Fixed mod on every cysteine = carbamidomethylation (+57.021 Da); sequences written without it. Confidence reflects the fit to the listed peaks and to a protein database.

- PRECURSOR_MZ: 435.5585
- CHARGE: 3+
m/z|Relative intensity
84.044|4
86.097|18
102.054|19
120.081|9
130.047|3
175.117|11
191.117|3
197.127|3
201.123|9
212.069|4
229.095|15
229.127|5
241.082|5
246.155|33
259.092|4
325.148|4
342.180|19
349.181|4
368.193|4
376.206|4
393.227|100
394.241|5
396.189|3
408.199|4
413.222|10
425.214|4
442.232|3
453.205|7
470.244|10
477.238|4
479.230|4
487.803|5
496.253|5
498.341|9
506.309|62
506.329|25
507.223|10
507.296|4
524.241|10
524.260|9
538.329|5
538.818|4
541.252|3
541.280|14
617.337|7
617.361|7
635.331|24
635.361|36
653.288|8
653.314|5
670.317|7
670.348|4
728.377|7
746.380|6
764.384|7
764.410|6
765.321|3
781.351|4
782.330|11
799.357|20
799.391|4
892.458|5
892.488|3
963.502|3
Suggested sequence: NNLAGAEELFAR
Confidence in the match: firm
Intensity explained: 72%; Bond coverage: 10 of 11; Taxon: Homo sapiens; Measured neutral mass: 1303.654 Da; Order not shown by the fragments: none
Fragment ions:
175.12 y1
246.16 y2
393.23 y3
506.31 y4
635.36 y5
764.38 y6
892.46 y8
963.50 y9
229.10 b2
342.18 b3
413.22 b4
470.24 b5
541.28 b6
670.32 b7
799.36 b8
229.13 y2-NH3
376.21 y3-NH3
617.34 y5-H2O
746.38 y6-H2O
212.07 b2-NH3
325.15 b3-NH3
396.19 b4-NH3
453.21 b5-NH3
524.24 b6-NH3
653.29 b7-NH3
781.35 b8-H2O
782.33 b8-NH3
241.08 internal-EE-H2O
259.09 internal-EE
84.04 imm E-H2O
86.10 imm L/I
102.05 imm E
120.08 imm F

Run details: organism=Homo sapiens. Recorded for this sample: material: induced pluripotent stem cells; strain: 32R1-P32. Protein digestion was performed with trypsin. The mass spectrometer was TripleTOF 5600.